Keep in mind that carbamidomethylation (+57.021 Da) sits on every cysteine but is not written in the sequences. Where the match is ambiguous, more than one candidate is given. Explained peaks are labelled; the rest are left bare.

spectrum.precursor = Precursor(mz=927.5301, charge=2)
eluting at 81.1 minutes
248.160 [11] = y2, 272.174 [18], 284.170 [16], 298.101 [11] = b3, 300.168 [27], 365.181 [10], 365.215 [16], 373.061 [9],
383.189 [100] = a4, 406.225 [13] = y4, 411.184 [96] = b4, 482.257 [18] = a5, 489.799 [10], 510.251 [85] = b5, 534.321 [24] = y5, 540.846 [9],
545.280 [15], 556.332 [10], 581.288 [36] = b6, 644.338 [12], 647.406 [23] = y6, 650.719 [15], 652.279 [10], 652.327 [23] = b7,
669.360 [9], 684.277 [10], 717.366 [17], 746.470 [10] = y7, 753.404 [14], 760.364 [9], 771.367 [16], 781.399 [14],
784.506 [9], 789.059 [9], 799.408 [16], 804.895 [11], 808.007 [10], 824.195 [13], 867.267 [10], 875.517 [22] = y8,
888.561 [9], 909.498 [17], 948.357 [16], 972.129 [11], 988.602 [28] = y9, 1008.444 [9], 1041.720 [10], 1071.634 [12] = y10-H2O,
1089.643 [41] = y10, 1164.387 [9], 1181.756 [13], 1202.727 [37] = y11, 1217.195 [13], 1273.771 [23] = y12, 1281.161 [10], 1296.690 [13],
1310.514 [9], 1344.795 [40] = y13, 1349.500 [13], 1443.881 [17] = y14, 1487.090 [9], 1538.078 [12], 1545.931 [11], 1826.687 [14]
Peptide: (pyro)-QADIVAALTLEVLKGTTK
How sure: almost certain
Elemental formula: C83H144N20O27 | Theoretical neutral mass: 1853.0510 Da | Bond coverage: 13 of 17 | Protein match: Histidine ammonia-lyase (HAL, P42357) | Residues the ladder does not order: Q1-D3, G15-T16, T17-K18

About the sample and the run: Material from Homo sapiens was analysed. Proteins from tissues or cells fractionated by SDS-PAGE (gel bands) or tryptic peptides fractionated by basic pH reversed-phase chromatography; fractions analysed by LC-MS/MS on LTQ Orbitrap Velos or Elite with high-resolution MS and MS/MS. Recorded for this sample: clinical group: histologically normal; time: fetal; material: liver; extract: basic reversed-phase peptide fractionation; method: basic reversed-phase fractionation, LTQ Orbitrap Elite; fraction: 04. The peptides result from digestion with trypsin. Acquired with HCD fragmentation.